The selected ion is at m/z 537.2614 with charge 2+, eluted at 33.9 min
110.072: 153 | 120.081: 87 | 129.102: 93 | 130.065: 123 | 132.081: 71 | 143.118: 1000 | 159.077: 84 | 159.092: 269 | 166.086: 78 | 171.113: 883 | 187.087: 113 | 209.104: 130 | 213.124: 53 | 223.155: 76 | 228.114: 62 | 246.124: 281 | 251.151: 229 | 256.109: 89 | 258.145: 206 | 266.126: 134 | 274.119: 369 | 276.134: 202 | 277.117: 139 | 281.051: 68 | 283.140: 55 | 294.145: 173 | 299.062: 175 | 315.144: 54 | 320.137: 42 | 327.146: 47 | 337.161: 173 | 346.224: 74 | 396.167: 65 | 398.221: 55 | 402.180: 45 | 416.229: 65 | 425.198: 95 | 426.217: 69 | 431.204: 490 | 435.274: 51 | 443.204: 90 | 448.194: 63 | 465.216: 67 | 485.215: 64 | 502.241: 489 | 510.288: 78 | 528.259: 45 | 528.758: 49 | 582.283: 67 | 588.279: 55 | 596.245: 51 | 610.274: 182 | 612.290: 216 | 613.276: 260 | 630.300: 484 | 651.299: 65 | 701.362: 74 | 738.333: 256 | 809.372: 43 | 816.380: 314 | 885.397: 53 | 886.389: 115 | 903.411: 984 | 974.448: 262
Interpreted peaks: a2 143.12; y7 903.41; b2 171.11; y3 431.20; y4 502.24; y5 630.30; int. SW 274.12; y6 816.38; int. SW-CO 246.12; imm W 159.09; y8 974.45; y5-NH3 613.28; b3 258.15; y2-H2O 276.13; y2 294.15; int. QAH 337.16; imm H 110.07; y2-NH3 277.12; int. HQ 266.13; int. AH 209.10; y7-NH3 886.39; y7-H2O 2+ 443.20; int. SW-H2O 256.11; imm F 120.08; int. AS 159.08; y1 166.09; b4-H2O 426.22; y4-NH3 485.22; int. WQ 315.14; y7-H2O 885.40; parent-H2O 2+ iso1 528.76; parent-H2O 2+ 528.26; int. SWQ 402.18
Likeliest peptide: VASWQAHQF
Posterior probability: 0.99
Competing matches: none close
Formula: C50H68N14O13
Theoretical neutral mass: 1072.5090 Da
Share of listed intensity explained: 75%
Bond coverage: 8 of 8
Protein match: Diphthine methyltransferase (DPH7, Q9BTV6)
Location: 188-196
Taxon: Homo sapiens
Order taken from the database: none

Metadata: The sample material stems from Homo sapiens. The experiment used HCD for fragmentation.